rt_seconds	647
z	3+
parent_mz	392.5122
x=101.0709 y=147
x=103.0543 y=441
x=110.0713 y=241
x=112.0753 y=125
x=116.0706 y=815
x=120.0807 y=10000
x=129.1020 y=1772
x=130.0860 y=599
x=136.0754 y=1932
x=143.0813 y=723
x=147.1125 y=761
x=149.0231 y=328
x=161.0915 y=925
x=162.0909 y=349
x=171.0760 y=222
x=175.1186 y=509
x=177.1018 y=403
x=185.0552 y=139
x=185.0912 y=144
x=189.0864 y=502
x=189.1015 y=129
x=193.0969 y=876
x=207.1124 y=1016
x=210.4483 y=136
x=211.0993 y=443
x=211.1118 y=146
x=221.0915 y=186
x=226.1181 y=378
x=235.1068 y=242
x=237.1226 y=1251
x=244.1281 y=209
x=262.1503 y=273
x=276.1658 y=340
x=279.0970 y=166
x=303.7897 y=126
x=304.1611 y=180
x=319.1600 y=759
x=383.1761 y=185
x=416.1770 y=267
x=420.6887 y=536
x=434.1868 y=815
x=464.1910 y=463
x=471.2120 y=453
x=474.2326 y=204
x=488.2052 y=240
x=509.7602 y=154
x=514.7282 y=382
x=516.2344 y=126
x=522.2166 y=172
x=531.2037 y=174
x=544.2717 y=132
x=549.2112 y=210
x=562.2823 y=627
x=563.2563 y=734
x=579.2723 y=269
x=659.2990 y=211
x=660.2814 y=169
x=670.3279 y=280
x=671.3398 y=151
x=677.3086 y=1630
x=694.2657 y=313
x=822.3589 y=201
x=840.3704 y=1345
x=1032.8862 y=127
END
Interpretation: FSTYDKDGDK
Probability correct: 0.99
Mods: none; Chemical formula: C51H74N12O20; Calculated mass: 1174.5142 Da; Error: +0.5 ppm; Explained intensity: 68%; Bonds covered: 8 of 9; From protein: Uncharacterized protein LOC116294288 (LOC116294288, A0A6P8HYH3); Residues: 88-97; Neutral mass: 1174.515 Da; Order taken from the database: G8-D9
What each peak is:
m/z 147.11: y1
m/z 319.16: y3
m/z 434.19: y4
m/z 562.28: y5
m/z 677.31: y6
m/z 840.37: y7
m/z 420.69: y7++
m/z 471.21: y8++
m/z 514.73: y9++
m/z 235.11: b2
m/z 129.10: y1-H2O
m/z 130.09: y1-NH3
m/z 244.13: y2-H2O
m/z 416.18: y4-H2O
m/z 544.27: y5-H2O
m/z 659.30: y6-H2O
m/z 660.28: y6-NH3
m/z 822.36: y7-H2O
m/z 207.11: a2
m/z 161.09: internal ST-CO
m/z 171.08: internal ST-H2O
m/z 189.09: internal ST
m/z 279.10: internal YD
m/z 522.22: internal YDKD
m/z 120.08: F immonium
m/z 136.08: Y immonium

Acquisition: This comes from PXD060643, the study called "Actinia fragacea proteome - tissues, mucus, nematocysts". This sample is of Actinia fragacea origin. Sample conditions: extract: SDT buffer protein extract, trypsin digest. The digesting enzyme was trypsin. Run on Q Exactive HF, fragmented with HCD.